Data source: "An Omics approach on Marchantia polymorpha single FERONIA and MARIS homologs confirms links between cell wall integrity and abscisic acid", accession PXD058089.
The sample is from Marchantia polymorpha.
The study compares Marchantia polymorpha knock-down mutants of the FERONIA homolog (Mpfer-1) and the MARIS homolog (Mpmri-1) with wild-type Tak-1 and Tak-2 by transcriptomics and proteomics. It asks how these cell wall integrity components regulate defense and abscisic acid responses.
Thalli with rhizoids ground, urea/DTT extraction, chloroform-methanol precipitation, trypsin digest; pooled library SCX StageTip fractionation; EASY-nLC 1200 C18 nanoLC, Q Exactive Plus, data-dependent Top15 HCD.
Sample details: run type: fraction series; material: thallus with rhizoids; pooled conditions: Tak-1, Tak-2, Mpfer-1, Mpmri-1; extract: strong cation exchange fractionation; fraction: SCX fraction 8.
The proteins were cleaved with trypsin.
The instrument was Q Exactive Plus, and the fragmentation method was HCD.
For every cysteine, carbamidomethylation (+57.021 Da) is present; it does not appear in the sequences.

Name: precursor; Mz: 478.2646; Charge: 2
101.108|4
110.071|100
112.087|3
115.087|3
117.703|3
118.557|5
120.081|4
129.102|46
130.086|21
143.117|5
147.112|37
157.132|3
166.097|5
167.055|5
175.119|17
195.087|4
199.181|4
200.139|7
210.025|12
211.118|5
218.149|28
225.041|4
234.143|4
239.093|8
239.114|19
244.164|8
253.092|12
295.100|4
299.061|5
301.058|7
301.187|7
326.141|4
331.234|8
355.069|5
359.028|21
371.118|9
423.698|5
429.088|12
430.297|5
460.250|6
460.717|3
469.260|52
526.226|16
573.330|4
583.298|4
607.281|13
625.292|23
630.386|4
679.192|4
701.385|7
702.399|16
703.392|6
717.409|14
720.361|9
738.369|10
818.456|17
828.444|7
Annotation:
110.071 → imm H
469.260 → prec-H2O++
129.102 → y1-H2O+
147.112 → y1+
218.149 → y2+
625.292 → b6+
130.086 → y1-NH3+
239.114 → b2+
818.456 → y8+
526.226 → b5+
717.409 → y7+
607.281 → b6-H2O+
738.369 → b7+
720.361 → b7-H2O+
331.234 → y3+
200.139 → y2-H2O+
430.297 → y4+
211.118 → a2+
630.386 → y6+
101.108 → imm K
326.141 → b3+
Candidate sequences:
* HTSAQ(deam)VIAK - 98%
Chemical formula: C41H70N12O14 | Calculated monoisotopic mass: 954.5134 Da | Error: +1.3 ppm | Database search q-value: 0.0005 | Protein match: Importin N-terminal domain-containing protein (AXG93_369s1380, A0A176VSM4) | Position in protein: 110-118 | Neutral mass: 954.515 Da | Order not shown by the fragments: A4-Q5